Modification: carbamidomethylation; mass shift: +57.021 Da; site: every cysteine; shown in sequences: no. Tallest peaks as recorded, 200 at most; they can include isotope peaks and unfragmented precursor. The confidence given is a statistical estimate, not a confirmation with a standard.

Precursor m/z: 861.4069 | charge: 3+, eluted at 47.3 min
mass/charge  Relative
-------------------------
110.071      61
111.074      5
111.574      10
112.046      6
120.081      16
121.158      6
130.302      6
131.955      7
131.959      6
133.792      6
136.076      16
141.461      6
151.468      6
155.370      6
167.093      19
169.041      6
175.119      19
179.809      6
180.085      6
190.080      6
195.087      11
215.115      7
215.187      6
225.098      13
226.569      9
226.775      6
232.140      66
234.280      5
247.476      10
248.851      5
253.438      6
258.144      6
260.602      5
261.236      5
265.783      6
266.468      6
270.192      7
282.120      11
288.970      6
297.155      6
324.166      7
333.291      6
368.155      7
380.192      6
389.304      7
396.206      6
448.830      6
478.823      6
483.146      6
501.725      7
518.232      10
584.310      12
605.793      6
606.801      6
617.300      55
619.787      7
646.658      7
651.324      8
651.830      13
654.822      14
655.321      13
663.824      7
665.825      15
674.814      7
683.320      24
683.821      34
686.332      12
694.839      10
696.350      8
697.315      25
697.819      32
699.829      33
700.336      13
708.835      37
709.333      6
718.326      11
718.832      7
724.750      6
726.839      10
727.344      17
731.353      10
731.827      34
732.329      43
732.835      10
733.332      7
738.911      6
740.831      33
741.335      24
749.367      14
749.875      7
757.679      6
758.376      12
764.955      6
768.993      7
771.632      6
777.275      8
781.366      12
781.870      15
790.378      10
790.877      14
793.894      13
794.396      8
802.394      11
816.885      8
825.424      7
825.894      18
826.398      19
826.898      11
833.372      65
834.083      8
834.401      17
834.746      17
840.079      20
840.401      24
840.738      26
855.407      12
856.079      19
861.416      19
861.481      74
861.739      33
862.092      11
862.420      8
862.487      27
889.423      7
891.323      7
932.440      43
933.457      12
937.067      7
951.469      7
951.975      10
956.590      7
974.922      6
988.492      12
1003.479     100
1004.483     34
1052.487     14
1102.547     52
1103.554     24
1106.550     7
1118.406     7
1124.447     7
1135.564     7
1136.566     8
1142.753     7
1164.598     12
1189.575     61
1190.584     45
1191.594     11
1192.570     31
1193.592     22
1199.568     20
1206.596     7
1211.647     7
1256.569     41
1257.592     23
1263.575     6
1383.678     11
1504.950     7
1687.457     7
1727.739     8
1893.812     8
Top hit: LRGEQM[+15.9949]ASYFGHSVAVTDVNGDGR
Confidence: confident
Modifications: oxidation on M6 | Theoretical neutral mass: 2581.1979 Da | Precursor mass error: +0.4 ppm | Taxon: Homo sapiens | Measured neutral mass: 2581.199 Da | Order not fixed by the main ion series: L1-R2, G3-Q5, N20-D22
Peak labels: immonium H at 110.07, immonium H M+1 at 111.07, immonium F at 120.08, immonium Y at 136.08, int. GH-28 at 167.09, y1 at 175.12, int. GH at 195.09, y2-17 at 215.12, int. HS at 225.10, y2 at 232.14, int. SVA at 258.14, b2 at 270.19, int. GHS at 282.12, int. HSV at 324.17, y5 at 518.23, b5 at 584.31, y6 at 617.30, b11-18(2+) at 619.79, y13-18(2+) at 654.82, y13-18(2+) M+1 at 655.32, y13(2+) at 663.82, y14-18(2+) at 683.32, y14-17(2+) at 683.82, b12(2+) at 697.32, b12(2+) M+1 at 697.82, b6 at 731.35, b13-18(2+) at 731.83, y7 at 732.33, y7 M+1 at 733.33, b13(2+) at 740.83, b13(2+) M+1 at 741.34, b14-18(2+) at 781.37, b14-17(2+) at 781.87, b14(2+) at 790.38, b14(2+) M+1 at 790.88, b7 at 802.39, b15-18(2+) at 816.89, b8-64 at 825.42, b15(2+) at 825.89, b15(2+) M+1 at 826.40, b15(2+) M+2 at 826.90, y8 at 833.37, precursor-64(3+) at 840.08, precursor-18(3+) at 855.41, b8 at 889.42, y9 at 932.44, y10 at 1003.48, y10 M+1 at 1004.48, b9 at 1052.49, y11 at 1102.55, y11 M+1 at 1103.55, y12 at 1189.58, y12 M+1 at 1190.58, y12 M+2 at 1191.59, b11-64 at 1192.57, b10 at 1199.57, b11 at 1256.57, y14 at 1383.68

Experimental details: The specimen is from Homo sapiens. Recorded for this sample: clinical group: histologically normal; time: adult; material: platelets; extract: SDS-PAGE gel protein fractionation; method: gel fractionation, LTQ Orbitrap Elite; fraction: 09. The peptides result from digestion with trypsin. Fragmented by HCD.